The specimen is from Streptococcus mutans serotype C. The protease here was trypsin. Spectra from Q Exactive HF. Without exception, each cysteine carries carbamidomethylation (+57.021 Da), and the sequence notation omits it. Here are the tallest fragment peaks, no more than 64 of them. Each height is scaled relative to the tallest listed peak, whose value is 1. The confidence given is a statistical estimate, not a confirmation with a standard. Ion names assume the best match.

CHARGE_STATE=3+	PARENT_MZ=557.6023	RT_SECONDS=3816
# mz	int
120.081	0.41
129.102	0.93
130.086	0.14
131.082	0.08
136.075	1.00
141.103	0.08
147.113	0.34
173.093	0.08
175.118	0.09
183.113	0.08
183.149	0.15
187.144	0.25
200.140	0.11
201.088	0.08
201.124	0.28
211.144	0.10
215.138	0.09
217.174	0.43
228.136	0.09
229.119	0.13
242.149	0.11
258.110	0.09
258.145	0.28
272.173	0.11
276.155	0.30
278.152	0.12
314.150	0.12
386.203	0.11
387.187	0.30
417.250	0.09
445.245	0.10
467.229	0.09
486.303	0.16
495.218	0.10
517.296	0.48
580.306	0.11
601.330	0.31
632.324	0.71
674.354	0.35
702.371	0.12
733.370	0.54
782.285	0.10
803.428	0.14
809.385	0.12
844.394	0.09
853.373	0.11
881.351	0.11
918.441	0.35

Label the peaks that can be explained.
147.113	y1 +K
276.155	y2 +E
517.296	y4 +LQ
632.324	y5 +D
733.370	y6 +T
211.144	b2 +LP
445.245	b4 +SF
809.385	b7 +YSN
129.102	y1-H2O
130.086	y1-NH3
258.145	y2-H2O
386.203	y3-H2O
387.187	y3-NH3
844.394	y7-H2O
183.149	a2
417.250	a4
201.124	internal DL-CO
229.119	internal DL
242.149	internal LQ
258.110	internal QE
120.081	imm. F
136.075	imm. Y

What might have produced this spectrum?
LPSFYSNETDLQEK
Confidence in the match: confident, 99%

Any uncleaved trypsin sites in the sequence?
None.

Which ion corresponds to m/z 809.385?
At m/z 809.385: b7, corresponding to the first 7 residues (LPSFYSN), charge 1+.

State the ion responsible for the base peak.
m/z 136.075 is imm. Y: the immonium ion of tyrosine.